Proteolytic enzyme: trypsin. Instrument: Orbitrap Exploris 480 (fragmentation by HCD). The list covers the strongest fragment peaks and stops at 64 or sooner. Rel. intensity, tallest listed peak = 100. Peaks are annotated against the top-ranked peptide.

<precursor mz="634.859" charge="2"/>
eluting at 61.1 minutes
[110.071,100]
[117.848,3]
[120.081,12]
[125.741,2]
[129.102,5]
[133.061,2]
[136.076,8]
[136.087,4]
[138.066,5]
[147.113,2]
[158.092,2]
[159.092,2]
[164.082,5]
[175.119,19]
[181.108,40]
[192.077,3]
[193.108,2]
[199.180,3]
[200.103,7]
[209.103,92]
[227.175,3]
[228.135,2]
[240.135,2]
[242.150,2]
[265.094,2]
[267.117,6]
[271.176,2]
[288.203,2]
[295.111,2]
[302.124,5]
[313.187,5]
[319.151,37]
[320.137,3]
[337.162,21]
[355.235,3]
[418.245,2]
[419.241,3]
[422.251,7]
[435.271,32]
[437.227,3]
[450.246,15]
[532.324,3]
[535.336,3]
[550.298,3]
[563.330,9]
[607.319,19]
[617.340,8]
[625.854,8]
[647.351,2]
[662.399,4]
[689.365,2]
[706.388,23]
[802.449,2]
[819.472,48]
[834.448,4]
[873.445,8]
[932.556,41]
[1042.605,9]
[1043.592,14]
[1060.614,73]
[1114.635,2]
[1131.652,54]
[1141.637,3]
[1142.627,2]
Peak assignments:
110.071	Imm-H
120.081	Imm-F
158.092	y1-NH3+
175.119	y1+
181.108	a2+
199.180	int(IL-CO)
200.103	int(AQ)
209.103	b2+
227.175	int(IL)
242.150	int(QI)
271.176	y2-NH3+
288.203	y2+
313.187	int(AQI)
319.151	b3-H2O+
320.137	b3-NH3+
337.162	b3+
355.235	int(QIL)
418.245	y3-NH3+
422.251	a4+
435.271	y3+
450.246	b4+
535.336	a5+
550.298	y4+
563.330	b5+
607.319	y5+
625.854	prec-H2O++
662.399	b6+
689.365	y6-NH3+
706.388	y6+
802.449	y7-NH3+
819.472	y7+
834.448	b8+
932.556	y8+
1042.605	y9-H2O+
1043.592	y9-NH3+
1060.614	y9+
1114.635	y10-NH3+
1131.652	y10+
Top hit: HAQILVGDFLR - 0.99
Calculated monoisotopic mass: 1267.7037 Da
Intensity explained: 89%
Bonds covered: 10 of 10
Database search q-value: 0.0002
Neutral mass: 1267.703 Da
Order taken from the database: none